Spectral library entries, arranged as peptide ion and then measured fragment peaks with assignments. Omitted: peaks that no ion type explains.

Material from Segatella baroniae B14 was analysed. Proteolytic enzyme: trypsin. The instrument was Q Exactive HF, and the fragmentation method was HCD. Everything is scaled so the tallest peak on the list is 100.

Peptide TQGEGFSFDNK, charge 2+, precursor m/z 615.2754
1111.471/9 (y10-NH3)
1000.438/100 (y9)
983.419/9 (y9-NH3)
982.426/7 (y9-H2O)
943.413/11 (y8)
814.373/49 (y7)
757.351/14 (y6)
610.284/43 (y5)
555.746/14 (y10-H2O++)
523.252/24 (y4)
376.183/28 (y3)
287.135/22 (b3)
269.125/6 (b3-H2O)
261.156/47 (y2)
244.130/13 (y2-NH3)
230.114/78 (b2)
213.086/8 (b2-NH3)
212.103/14 (b2-H2O)
205.097/14 (GF internal)
202.119/10 (a2)
187.071/9 (GE internal)
186.088/10 (QG internal)
177.102/9 (GF-CO internal)
169.061/6 (GE-H2O internal)
147.113/40 (y1)
130.087/17 (y1-NH3)
129.102/65 (y1-H2O)
120.081/19 (imm. F)
102.055/7 (imm. E)
101.071/12 (imm. Q)
Confidence in the match: 0.99

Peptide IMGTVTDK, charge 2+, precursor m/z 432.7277
751.365/19 (y7)
733.352/2 (y7-H2O)
620.325/43 (y6)
602.316/6 (y6-H2O)
563.301/3 (y5)
462.256/7 (y4)
363.187/26 (y3)
359.191/3 (GTVT internal)
345.177/3 (y3-H2O)
290.116/3 (MGT internal)
272.105/2 (MGT-H2O internal)
262.140/11 (y2)
258.145/3 (GTV internal)
245.133/5 (b2)
240.134/10 (GTV-H2O internal)
217.137/53 (a2)
201.123/5 (TV internal)
183.112/3 (TV-H2O internal)
173.129/3 (TV-CO internal)
159.076/34 (GT internal)
147.113/13 (y1)
141.066/5 (GT-H2O internal)
130.086/5 (y1-NH3)
129.102/11 (y1-H2O)
104.053/8 (imm. M)
88.040/8 (imm. D)
86.097/100 (imm. L/I)
84.081/8 (imm. K-NH3)
72.081/14 (imm. V)
Confidence in the match: 0.99